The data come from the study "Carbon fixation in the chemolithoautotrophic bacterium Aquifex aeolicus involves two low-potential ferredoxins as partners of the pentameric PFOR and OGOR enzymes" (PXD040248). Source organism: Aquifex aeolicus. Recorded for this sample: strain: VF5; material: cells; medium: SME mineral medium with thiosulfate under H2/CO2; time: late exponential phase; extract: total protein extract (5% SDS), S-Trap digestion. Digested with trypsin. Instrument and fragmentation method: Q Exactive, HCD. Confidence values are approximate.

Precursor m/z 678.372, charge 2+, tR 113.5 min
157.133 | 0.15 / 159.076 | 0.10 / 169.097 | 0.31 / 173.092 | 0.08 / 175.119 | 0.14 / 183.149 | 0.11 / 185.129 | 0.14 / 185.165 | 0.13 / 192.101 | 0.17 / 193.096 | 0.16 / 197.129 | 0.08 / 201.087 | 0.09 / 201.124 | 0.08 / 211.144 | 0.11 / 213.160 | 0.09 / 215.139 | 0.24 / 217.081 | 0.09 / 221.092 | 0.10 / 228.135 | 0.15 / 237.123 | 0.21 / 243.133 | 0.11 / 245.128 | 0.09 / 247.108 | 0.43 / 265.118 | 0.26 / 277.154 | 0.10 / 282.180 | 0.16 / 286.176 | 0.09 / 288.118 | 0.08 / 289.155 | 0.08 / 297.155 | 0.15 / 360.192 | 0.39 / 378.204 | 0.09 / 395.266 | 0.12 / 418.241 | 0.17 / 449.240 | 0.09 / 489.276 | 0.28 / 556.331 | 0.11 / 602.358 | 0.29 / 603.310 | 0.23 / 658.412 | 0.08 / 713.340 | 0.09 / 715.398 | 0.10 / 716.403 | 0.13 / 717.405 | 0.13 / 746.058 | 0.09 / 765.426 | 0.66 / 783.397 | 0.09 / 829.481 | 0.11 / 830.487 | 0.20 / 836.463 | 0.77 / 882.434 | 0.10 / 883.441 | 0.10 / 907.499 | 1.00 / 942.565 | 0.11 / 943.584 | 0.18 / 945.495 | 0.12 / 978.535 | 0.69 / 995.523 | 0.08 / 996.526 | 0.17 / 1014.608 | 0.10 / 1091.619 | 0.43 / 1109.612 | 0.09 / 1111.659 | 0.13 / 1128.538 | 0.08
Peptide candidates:
#1 YTLAAAYIAGVSR, 99%
PTMs: none
Formula: C62H98N16O18
Monoisotopic mass: 1354.7245 Da
Explained intensity: 58%
Protein: Histidinol dehydrogenase (hisD, O66976)
Protein positions: 167-179
Precursor neutral mass: 1354.729 Da
Peaks accounted for: 157.13 = LA-CO internal, 175.12 = y1, 185.13 = LA internal, 197.13 = TL-H2O internal, 215.14 = TL internal, 228.14 = AGV internal, 237.12 = a2, 247.11 = b2-H2O, 265.12 = b2, 277.15 = YI internal, 286.18 = TLA internal, 360.19 = b3-H2O, 378.20 = b3, 418.24 = y4, 449.24 = b4, 489.28 = y5, 602.36 = y6, 765.43 = y7, 836.46 = y8, 907.50 = y9, 978.54 = y10, 995.52 = b10, 1091.62 = y11